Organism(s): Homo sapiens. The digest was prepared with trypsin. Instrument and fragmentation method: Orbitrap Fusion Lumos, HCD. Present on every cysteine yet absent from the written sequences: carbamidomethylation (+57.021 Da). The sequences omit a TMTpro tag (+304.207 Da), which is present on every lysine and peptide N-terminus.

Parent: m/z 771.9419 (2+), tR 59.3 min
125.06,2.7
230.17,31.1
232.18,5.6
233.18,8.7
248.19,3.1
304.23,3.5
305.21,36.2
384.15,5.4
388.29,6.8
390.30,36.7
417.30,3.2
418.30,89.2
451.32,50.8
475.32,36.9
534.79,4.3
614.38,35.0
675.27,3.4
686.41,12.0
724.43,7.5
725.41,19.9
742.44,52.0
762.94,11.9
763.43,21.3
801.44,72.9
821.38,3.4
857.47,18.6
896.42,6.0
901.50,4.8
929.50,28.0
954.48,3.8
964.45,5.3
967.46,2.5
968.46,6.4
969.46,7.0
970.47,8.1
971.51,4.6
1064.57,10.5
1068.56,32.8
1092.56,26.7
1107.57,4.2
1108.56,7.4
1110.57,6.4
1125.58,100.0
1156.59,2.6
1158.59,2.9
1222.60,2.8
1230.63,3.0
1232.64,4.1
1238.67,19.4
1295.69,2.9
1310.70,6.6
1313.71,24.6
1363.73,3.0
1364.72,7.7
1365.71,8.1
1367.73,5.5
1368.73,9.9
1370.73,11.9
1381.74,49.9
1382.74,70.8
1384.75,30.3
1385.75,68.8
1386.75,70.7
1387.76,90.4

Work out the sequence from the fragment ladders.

The precursor at m/z 771.9419, charge 2+, has a neutral mass of 1541.869 Da.

y series (read from the C-terminus; start 19.018, water plus a proton):
y1 451.32: +432.30 = K(+304.21)
y2 614.38: +163.06 = Y
y3 742.44: +128.06 = Q
y4 857.47: +115.03 = D
y5 971.51: +114.04 = N
y6 1068.56: +97.05 = P
y7 1125.58: +57.02 = G
From the last y ion to the whole peptide (MH+): 417.30 = L/I with the terminal +304.21

b ladder, read from the N-terminal end, beginning with a proton (1.007):
b1 418.30: +417.29 = L/I with the terminal +304.21
b2 475.32: +57.02 = G
b4 686.41: +211.09 = perhaps N + P (order unknown)
b5 801.44: +115.03 = D
b6 929.50: +128.06 = Q
b7 1092.56: +163.06 = Y
Remaining mass between the last b ion and MH+ - H2O: 432.31 = K(+304.21)

The matched sequence, LGPNDQYK, has a theoretical mass of 1541.870 Da. The steps do not tell L from I, so the letters chosen there are not shown by the ladders.

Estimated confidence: confident
Annotated peaks: 305.21: whole tag, 384.15: internal GPND, 390.30: a1, 418.30: b1, 451.32: y1, 475.32: b2, 534.79: y6^2, 614.38: y2, 686.41: b4, 724.43: y3-H2O, 725.41: y3-NH3, 742.44: y3, 762.94: precursor-H2O^2, 763.43: precursor-NH3^2, 801.44: b5, 857.47: y4, 901.50: a6, 929.50: b6, 954.48: y5-NH3, 971.51: y5, 1064.57: a7, 1068.56: y6, 1092.56: b7, 1107.57: y7-H2O, 1108.56: y7-NH3, 1125.58: y7